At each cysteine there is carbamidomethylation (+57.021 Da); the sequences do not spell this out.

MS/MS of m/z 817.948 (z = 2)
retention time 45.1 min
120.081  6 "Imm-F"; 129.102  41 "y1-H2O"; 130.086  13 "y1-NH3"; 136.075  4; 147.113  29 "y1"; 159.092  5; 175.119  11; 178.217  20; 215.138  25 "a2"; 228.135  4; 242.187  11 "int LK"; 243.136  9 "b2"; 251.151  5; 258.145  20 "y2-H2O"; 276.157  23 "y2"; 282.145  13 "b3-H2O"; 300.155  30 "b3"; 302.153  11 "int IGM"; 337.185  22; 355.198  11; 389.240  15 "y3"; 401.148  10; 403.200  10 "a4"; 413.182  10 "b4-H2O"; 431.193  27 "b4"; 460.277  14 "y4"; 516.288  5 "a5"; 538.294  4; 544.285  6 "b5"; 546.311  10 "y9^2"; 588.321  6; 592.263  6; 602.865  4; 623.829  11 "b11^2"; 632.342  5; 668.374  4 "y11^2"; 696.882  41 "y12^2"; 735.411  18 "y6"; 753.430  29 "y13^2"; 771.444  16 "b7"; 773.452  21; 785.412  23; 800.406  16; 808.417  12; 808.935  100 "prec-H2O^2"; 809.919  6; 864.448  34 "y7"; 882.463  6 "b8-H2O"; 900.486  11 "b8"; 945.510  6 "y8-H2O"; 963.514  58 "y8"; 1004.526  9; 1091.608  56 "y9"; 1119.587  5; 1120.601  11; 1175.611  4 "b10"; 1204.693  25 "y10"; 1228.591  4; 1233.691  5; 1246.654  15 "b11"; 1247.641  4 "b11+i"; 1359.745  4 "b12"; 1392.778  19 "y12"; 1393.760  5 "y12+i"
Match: EIGMLKVEFQALEK, 0.99
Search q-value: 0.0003
Neutral mass: 1633.881 Da
Termini: one end was not made by the enzyme
Order not fixed by the main ion series: F9-Q10

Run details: Recorded with HCD fragmentation (instrument: Orbitrap Fusion ETD). Source: synthetic peptides.